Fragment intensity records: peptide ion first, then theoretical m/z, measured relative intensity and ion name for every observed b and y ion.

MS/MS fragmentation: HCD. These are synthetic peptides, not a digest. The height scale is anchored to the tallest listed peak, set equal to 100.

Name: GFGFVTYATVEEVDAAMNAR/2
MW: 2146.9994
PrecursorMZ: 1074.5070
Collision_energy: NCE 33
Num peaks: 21
175.119 34 y1
205.097 34 b2
246.156 6 y2
262.119 43 b3
360.199 9 y3
409.187 11 b4
491.239 10 y4
508.255 4 b5
562.277 15 y5
609.303 4 b6
633.314 100 y6
748.341 23 y7
847.409 25 y8
976.452 36 y9
1105.494 63 y10
1204.563 45 y11
1305.610 62 y12
1376.647 68 y13
1539.711 37 y14
1640.758 45 y15
1739.827 13 y16

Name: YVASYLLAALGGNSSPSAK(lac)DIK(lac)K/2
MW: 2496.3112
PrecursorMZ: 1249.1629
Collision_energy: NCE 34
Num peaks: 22
147.113 9 y1
263.139 26 b2
334.176 17 b3
347.229 57 y2
421.208 8 b4
460.313 14 y3
575.340 40 y4
697.356 15 b6
775.456 29 y5
846.493 10 y6
881.477 15 b8
933.525 9 y7
952.514 11 b9
1030.578 100 y8
1117.610 20 y9
1204.642 27 y10
1318.685 10 y11
1375.706 25 y12
1432.728 74 y13
1545.812 25 y14
1616.849 29 y15
1687.886 23 y16

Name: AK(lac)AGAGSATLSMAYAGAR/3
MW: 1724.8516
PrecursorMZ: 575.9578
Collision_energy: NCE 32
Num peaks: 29
175.119 79 y1
246.156 7 y2
272.160 86 b2
303.178 32 y3
343.198 8 b3
370.181 6 y7^2
374.215 38 y4
394.201 15 b9^2
450.743 4 b10^2
470.239 16 y9^2
471.256 14 b5
494.259 11 b11^2
528.278 22 b6
537.278 100 y5
559.779 6 b12^2
595.298 14 b13^2
608.315 75 y6
615.310 22 b7
686.347 13 b8
739.356 88 y7
776.377 3 b17^2
787.394 13 b9
826.388 97 y8
900.479 2 b10
939.472 8 y9
987.511 2 b11
1040.519 5 y10
1111.556 1 y11
1118.551 1 b12

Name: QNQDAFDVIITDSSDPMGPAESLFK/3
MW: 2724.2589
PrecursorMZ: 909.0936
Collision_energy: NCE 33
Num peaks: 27
147.113 9 y1
243.109 6 b2
294.181 12 y2
371.167 3 b3
396.219 2 y7^2
407.265 4 y3
486.194 2 b4
494.297 18 y4
538.776 15 y10^2
557.231 9 b5
623.340 5 y5
694.377 2 y6
704.300 4 b6
791.430 20 y7
819.327 23 b7
848.451 47 y8
918.395 22 b8
979.492 11 y9
1031.479 13 b9
1076.544 100 y10
1144.563 3 b10
1191.571 14 y11
1278.604 9 y12
1365.635 8 y13
1480.662 10 y14
1581.710 8 y15
1694.794 2 y16

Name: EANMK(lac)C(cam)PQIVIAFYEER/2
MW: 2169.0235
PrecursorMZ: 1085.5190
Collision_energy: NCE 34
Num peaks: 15
175.119 10 y1
201.087 4 b2
304.162 11 y2
315.130 28 b3
433.204 5 y3
446.170 7 b4
596.267 10 y4
646.286 6 b5
743.336 13 y5
814.373 24 y6
927.457 20 y7
1026.526 25 y8
1139.609 9 y9
1267.668 5 y10
1364.721 100 y11

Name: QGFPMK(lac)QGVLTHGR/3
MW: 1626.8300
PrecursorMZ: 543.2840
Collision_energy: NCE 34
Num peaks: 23
175.119 89 y1
185.103 15 y3^2
186.087 29 b2
232.140 25 y2
235.627 13 y4^2
292.169 14 y5^2
333.156 30 b3
369.199 87 y3
381.186 5 b6^2
470.247 80 y4
523.260 7 b9^2
534.301 21 y9^2
583.331 100 y5
599.822 12 y10^2
648.348 46 y11^2
682.399 17 y6
721.882 5 y12^2
739.421 98 y7
761.365 7 b6
867.480 65 y8
946.445 4 b8
1067.596 29 y9
1198.636 11 y10

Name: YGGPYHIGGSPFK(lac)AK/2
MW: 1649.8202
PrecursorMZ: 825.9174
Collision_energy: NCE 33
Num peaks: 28
147.113 26 y1
218.150 37 y2
221.092 4 b2
278.114 8 b3
375.166 5 b4
418.266 30 y3
538.230 6 b5
557.306 18 y10^2
565.334 5 y4
662.387 38 y5
675.289 65 b6
687.364 4 y12^2
715.875 10 y13^2
717.346 10 b13^2
744.386 10 y14^2
749.419 6 y6
788.373 42 b7
806.441 9 y7
845.394 6 b8
863.462 100 y8
902.416 9 b9
976.546 52 y9
989.448 30 b10
1113.605 30 y10
1233.569 26 b12
1276.668 6 y11
1433.685 16 b13
1504.722 8 b14

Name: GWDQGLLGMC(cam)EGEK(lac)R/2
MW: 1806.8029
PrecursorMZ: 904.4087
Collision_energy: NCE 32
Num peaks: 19
175.119 46 y1
244.108 100 b2
359.135 45 b3
375.235 39 y2
487.194 2 b4
504.278 3 y3
544.215 11 b5
561.299 38 y4
657.299 18 b6
690.342 19 y5
725.345 1 y12^2
770.383 9 b7
782.858 5 y13^2
827.405 6 b8
875.898 2 y14^2
958.445 3 b9
1038.434 29 y8
1247.518 1 b11
1321.624 25 y11

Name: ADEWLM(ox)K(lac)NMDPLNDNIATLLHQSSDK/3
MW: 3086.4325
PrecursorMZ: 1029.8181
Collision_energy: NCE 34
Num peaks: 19
147.113 7 y1
187.071 5 b2
262.140 4 y2
316.114 8 b3
349.172 3 y3
436.204 5 y4
502.193 7 b4
564.262 4 y5
615.277 4 b5
701.321 10 y6
814.405 4 y7
883.458 5 y16^2
927.489 4 y8
962.429 5 b7
1028.537 7 y9
1030.459 100 b17^2
1099.574 9 y10
1326.701 4 y12
1555.771 3 y14

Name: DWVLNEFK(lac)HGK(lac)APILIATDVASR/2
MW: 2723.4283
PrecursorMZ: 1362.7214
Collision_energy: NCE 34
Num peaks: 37
175.119 16 y1
262.151 8 y2
302.114 67 b2
333.188 15 y3
401.182 47 b3
432.257 64 y4
514.266 10 b4
547.283 12 y5
628.309 3 b5
648.331 13 y6
719.368 43 y7
757.352 23 b6
810.957 20 y15^2
832.452 22 y8
904.420 5 b7
911.015 7 y16^2
945.536 23 y9
984.549 3 y17^2
1049.071 3 y18^2
1058.620 4 y10
1089.583 3 b18^2
1104.536 6 b8
1106.092 6 y19^2
1155.673 92 y11
1162.634 8 y20^2
1226.710 61 y12
1241.595 12 b9
1298.616 8 b10
1305.208 4 y22^2
1426.826 27 y13
1483.848 100 y14
1498.733 19 b11
1569.770 19 b12
1620.907 69 y15
1779.906 3 b14
1821.023 15 y16
1968.091 8 y17

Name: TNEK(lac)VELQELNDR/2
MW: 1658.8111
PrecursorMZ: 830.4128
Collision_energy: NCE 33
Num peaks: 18
175.119 23 y1
216.098 9 b2
290.146 5 y2
345.140 10 b3
404.189 12 y3
517.273 16 y4
545.257 7 b4
558.288 1 y9^2
644.325 3 b5
646.315 23 y5
658.346 2 y10^2
774.374 29 y6
886.452 1 b7
887.458 40 y7
1016.501 100 y8
1115.569 73 y9
1315.685 18 y10
1444.728 5 y11

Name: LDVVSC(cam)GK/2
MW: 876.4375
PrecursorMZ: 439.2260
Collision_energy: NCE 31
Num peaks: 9
147.113 91 y1
204.134 30 y2
229.118 68 b2
328.187 37 b3
364.165 20 y3
451.197 100 y4
550.265 79 y5
649.334 99 y6
764.361 89 y7